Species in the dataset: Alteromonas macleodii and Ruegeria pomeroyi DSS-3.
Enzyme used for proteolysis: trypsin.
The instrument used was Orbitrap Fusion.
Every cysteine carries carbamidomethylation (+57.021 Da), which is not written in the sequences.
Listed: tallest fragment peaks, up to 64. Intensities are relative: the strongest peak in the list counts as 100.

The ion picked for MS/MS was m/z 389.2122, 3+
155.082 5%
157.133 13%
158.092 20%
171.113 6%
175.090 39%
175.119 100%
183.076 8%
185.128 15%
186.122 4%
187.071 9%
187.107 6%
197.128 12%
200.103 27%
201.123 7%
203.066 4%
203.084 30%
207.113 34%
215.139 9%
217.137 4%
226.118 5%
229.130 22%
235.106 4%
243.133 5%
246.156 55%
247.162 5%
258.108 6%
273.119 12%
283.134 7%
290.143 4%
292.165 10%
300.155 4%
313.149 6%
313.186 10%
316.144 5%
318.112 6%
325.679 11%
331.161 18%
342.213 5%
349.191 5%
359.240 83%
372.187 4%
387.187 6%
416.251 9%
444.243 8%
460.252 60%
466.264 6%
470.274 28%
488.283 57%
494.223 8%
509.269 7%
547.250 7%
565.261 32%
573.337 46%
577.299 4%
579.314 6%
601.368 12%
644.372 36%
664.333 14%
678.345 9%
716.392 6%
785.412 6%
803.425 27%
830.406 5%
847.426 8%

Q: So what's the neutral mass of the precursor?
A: By the relation M = (m/z − 1.00728) × 3, M is 1164.615 Da.

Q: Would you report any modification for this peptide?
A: None to report.

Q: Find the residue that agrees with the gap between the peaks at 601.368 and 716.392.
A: The step is 115.024; aspartate (D) has residue mass 115.027 and matches it.

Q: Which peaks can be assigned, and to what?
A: 175.119 is y1 +R, 246.156 is y2 +A, 359.240 is y3 +I, 488.283 is y4 +E, 601.368 is y5 +I, 716.392 is y6 +D, 803.425 is y7 +S, 466.264 is y8^2 +K, 235.106 is b2 +AY, 565.261 is b5 +KSD, 283.134 is b5^2, 678.345 is b6 +I, 158.092 is y1-NH3, 229.130 is y2-NH3, 342.213 is y3-NH3, 470.274 is y4-H2O, 785.412 is y7-H2O, 547.250 is b5-H2O, 331.161 is b6-NH3^2, 207.113 is a2, 157.133 is int. IA-CO, 185.128 is int. IA, 203.066 is int. SD, 215.139 is int. IE-CO, 243.133 is int. IE, 292.165 is int. YK, 444.243 is int. KSDI, 494.223 is int. YKSD

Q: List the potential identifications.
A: AYKSDIEIAR [99%]

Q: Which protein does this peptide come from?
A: Formate--tetrahydrofolate ligase (fhs1, Q5LNV0, Ruegeria pomeroyi), residues 2 to 11.

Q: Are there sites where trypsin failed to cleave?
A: 1 altogether: after K3.

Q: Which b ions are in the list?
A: b2, b5 and b6.